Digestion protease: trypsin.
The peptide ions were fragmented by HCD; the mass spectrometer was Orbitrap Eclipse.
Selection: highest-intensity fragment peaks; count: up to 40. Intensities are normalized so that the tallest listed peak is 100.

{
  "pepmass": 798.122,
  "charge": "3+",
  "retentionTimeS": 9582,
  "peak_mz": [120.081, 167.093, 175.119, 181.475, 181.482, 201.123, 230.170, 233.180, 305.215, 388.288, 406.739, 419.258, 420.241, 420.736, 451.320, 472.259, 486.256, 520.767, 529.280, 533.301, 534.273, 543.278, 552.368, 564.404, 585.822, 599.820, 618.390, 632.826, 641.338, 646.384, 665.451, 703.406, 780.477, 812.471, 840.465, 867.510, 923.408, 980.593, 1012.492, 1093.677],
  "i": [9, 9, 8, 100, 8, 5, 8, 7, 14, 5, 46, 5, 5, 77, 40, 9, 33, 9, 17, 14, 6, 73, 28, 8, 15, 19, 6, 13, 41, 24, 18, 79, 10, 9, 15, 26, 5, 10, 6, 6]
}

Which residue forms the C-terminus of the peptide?
Lysine, K.

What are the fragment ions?
ion	m/z
y1 +K[TMTpro]	451.32
y2 +T	552.37
y3 +I	665.45
y4 +D	780.48
y5 +S	867.51
y6 +L	980.59
y7 +L	1093.68
b1 +[TMTpro]-N	419.26
b3 +GG	533.30
b4 +L	646.38
b5 +G	703.41
b6 +H	840.47
b6^2	420.74
b7^2 +M	486.26
b8^2 +N	543.28
b9^2 +I	599.82
b8-H2O^2	534.27
b10-H2O^2	641.34
a4	618.39
a6	812.47
internal LS	201.12
whole tag	305.22

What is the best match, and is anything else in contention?
  [TMTpro]-NGGLGHMNITLLSDITK[TMTpro] (99%)